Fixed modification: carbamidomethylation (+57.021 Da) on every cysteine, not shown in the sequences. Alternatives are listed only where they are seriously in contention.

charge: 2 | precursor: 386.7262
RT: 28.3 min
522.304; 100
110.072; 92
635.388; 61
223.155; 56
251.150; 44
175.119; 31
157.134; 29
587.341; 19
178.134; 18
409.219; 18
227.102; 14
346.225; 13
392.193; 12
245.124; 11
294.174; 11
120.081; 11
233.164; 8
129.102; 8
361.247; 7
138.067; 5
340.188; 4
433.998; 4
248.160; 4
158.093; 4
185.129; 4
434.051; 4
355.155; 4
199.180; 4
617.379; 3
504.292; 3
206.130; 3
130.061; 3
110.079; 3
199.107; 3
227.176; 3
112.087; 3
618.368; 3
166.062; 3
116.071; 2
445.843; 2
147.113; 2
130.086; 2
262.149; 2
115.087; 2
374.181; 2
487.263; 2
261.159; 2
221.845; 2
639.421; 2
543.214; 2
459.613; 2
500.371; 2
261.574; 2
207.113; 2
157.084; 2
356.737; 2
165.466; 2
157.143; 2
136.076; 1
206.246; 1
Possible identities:
* HLIFSR - 0.99
Modifications: none
Precursor mass error: -1.7 ppm
From protein: DDB1- and CUL4-associated factor 1 (DCAF1, Q9Y4B6)
Taxon: Homo sapiens
Precursor neutral mass: 771.438 Da
Annotated peaks: [(522.304, "y4"), (110.072, "H immonium"), (635.388, "y5"), (223.155, "a2"), (251.150, "b2"), (175.119, "y1"), (409.219, "y3"), (346.225, "b3-H2O"), (392.193, "y3-NH3"), (245.124, "y2-NH3"), (120.081, "F immonium"), (233.164, "int(IF-CO)"), (158.093, "y1-NH3"), (199.180, "int(LI-CO)"), (617.379, "y5-H2O"), (504.292, "y4-H2O"), (227.176, "int(LI)"), (112.087, "R-NH3 immonium"), (262.149, "y2"), (261.159, "int(IF)")]

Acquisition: Organism of origin: Homo sapiens. Digestion: trypsin. The data were collected using HCD fragmentation.